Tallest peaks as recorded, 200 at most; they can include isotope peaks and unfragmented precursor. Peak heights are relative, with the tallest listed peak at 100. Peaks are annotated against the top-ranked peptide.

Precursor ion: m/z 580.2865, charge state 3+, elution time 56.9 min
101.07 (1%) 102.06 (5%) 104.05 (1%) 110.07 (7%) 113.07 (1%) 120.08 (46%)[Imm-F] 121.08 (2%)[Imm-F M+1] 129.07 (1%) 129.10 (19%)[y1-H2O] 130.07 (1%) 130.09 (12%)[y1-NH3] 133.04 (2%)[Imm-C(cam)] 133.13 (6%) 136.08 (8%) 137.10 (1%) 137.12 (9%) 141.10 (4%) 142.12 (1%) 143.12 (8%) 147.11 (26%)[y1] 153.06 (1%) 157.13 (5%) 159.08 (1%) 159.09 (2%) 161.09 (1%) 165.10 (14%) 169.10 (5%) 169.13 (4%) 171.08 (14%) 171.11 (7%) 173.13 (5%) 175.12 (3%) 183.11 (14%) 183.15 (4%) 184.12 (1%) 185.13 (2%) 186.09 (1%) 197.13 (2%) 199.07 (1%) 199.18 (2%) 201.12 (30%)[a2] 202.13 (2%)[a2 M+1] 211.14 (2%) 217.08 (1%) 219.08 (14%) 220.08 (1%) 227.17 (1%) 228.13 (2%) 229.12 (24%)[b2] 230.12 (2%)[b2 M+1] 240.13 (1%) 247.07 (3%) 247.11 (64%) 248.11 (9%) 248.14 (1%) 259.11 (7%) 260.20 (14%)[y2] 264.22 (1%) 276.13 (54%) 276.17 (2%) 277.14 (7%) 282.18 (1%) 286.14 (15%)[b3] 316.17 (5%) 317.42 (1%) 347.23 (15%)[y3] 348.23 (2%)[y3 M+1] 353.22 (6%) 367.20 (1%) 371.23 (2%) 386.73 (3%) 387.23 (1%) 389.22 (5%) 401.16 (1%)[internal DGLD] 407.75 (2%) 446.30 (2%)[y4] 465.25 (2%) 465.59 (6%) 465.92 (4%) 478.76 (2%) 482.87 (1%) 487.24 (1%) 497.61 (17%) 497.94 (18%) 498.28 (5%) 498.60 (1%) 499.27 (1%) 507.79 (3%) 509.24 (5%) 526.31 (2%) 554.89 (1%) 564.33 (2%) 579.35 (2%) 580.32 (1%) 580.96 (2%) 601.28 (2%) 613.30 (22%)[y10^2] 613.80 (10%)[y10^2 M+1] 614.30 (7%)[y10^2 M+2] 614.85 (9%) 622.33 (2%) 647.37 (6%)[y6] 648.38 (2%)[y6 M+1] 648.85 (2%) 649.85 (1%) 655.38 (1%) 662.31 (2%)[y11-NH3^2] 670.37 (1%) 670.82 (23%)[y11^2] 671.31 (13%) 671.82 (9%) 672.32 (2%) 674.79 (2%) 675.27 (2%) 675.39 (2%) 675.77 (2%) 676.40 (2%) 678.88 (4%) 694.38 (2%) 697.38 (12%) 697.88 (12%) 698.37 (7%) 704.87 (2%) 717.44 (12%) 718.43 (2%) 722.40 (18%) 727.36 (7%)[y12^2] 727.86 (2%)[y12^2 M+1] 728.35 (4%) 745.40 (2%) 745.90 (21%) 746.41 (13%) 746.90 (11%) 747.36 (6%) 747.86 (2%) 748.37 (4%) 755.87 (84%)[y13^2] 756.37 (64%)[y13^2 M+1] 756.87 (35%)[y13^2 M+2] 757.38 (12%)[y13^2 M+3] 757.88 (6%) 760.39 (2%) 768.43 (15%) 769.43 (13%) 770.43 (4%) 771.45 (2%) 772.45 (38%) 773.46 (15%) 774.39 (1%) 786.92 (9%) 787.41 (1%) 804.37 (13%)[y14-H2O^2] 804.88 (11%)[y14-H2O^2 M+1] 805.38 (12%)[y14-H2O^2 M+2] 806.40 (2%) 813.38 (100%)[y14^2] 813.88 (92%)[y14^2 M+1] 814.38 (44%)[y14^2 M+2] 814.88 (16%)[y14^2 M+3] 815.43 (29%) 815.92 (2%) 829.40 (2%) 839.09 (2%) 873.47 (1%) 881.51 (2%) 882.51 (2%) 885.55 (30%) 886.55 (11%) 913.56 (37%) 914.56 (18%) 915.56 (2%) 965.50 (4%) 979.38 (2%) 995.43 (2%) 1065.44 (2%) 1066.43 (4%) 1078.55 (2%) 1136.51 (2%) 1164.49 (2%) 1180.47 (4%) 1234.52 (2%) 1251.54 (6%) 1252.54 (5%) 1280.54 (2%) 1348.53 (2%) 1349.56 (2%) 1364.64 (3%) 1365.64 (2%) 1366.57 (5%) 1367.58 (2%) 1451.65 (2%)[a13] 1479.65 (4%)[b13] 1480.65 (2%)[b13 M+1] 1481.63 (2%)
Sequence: IDGLDFC(+57.02)RDSNVSLK 99%
Formula: C73H119N21O26S; Theoretical neutral mass: 1737.8356 Da; Backbone bonds with an ion: 10 of 14; Protein: Histone acetyltransferase KAT6A (KAT6A, Q92794); Residues whose order the peaks leave open: F6-D9, S10-N11

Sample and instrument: The specimen is from Homo sapiens. Proteins were cut into peptides with trypsin. MS2 fragmentation method: HCD.